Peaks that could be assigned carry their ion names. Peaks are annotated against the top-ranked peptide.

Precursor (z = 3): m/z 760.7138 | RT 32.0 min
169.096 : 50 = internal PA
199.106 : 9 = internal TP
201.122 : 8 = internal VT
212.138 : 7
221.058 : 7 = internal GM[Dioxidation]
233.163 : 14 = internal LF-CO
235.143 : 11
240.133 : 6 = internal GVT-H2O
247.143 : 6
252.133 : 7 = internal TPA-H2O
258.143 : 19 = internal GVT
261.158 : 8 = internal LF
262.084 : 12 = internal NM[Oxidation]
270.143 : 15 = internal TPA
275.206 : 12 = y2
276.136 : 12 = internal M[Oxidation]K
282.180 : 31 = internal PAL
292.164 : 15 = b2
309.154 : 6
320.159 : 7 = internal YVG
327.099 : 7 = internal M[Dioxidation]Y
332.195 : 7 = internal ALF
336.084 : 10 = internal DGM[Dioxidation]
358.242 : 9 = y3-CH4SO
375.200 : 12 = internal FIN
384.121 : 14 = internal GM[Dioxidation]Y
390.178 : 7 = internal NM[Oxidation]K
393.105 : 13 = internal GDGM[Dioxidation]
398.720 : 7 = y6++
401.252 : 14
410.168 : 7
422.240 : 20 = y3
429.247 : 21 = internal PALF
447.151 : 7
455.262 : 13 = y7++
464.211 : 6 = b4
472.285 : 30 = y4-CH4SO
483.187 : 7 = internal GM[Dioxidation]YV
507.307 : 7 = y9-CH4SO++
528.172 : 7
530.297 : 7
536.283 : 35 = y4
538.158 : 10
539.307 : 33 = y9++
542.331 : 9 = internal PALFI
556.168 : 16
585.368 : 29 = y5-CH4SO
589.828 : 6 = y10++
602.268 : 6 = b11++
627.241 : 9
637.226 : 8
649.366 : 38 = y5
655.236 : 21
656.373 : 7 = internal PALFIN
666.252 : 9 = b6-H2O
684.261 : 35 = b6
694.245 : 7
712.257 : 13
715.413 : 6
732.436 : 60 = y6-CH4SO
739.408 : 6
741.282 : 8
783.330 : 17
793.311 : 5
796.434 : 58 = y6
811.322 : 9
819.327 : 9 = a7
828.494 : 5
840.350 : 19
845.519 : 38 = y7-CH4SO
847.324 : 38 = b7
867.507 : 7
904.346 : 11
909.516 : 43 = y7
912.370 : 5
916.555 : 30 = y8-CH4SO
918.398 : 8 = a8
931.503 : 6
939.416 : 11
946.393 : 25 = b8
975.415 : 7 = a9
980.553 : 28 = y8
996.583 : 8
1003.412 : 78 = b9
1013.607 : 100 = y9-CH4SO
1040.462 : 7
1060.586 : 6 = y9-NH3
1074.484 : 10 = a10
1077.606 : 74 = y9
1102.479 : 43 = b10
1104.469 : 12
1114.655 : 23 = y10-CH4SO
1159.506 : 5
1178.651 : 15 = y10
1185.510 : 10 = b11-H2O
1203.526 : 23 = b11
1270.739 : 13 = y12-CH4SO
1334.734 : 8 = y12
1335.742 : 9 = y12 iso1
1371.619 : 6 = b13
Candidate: YKGDGM[Dioxidation]YVGVTPALFINM[Oxidation]KK (prob. 85%)
Chemical formula: C103H162N24O30S2 | Calculated monoisotopic mass: 2279.1330 Da | Share of listed intensity explained: 82% | Bonds covered: 15 of 19 | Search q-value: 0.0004 | Protein: Outer membrane protein beta-barrel domain-containing protein (Fjoh_1517, A5FJR6) | Position in protein: 131-150 | Protein's organism: Flavobacterium johnsoniae | Neutral mass: 2279.120 Da | Stretches of unproven order: Y1-K2, G3-D4, G5-M6

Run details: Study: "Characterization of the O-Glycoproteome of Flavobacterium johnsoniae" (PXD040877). Sample source (organism): Flavobacterium johnsoniae UW101. Recorded for this sample: strain: UW101; material: soluble fraction; extract: SDS-PAGE gel bands, trypsin digest. Protein cleavage by trypsin. Note that the instrument was Orbitrap Fusion Lumos.